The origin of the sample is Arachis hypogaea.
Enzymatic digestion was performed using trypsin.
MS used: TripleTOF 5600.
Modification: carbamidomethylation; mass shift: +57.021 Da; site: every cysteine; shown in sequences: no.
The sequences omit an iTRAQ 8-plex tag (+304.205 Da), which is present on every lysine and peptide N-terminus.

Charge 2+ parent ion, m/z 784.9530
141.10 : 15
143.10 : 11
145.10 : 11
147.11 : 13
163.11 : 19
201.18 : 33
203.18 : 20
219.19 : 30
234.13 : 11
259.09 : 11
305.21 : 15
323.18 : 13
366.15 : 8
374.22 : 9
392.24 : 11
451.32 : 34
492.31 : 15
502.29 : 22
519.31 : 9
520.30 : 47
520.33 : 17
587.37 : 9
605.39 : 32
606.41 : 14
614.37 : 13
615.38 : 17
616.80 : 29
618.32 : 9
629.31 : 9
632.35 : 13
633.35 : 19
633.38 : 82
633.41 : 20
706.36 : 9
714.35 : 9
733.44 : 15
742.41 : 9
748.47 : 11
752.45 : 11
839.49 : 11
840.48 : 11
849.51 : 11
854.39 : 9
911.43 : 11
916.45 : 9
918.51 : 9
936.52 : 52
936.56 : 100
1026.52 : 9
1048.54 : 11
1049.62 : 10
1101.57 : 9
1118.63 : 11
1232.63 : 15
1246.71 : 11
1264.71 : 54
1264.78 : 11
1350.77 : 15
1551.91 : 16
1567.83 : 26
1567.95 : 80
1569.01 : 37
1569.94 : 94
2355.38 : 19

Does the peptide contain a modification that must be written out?
No, none to report.

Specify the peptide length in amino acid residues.
Number of residues: 8.

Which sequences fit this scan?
{"SQLPPQYK": "very likely, 95%"}

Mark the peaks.
451.32 (y1+ +K) | 839.49 (y4+ +PQY) | 936.56 (y5+ +P) | 1049.62 (y6+ +L) | 392.24 (b1+ +S) | 520.30 (b2+ +Q) | 633.38 (b3+ +L) | 1118.63 (b7+) | 502.29 (b2-H2O+) | 615.38 (b3-H2O+) | 1101.57 (b7-NH3+) | 492.31 (a2+) | 605.39 (a3+)

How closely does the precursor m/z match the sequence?
Error in ppm: -17.1 (calculated m/z 784.9665).

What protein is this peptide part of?
DUF985 domain-containing protein (Ahy_B04g068900, A0A444ZB05), residues 37 to 44; number of other genes with the same peptide: 1.

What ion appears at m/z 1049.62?
m/z 1049.62 is identified as y6+, representing the last 6 residues (LPPQYK), charge 1+.

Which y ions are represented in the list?
y1, y4, y5 and y6.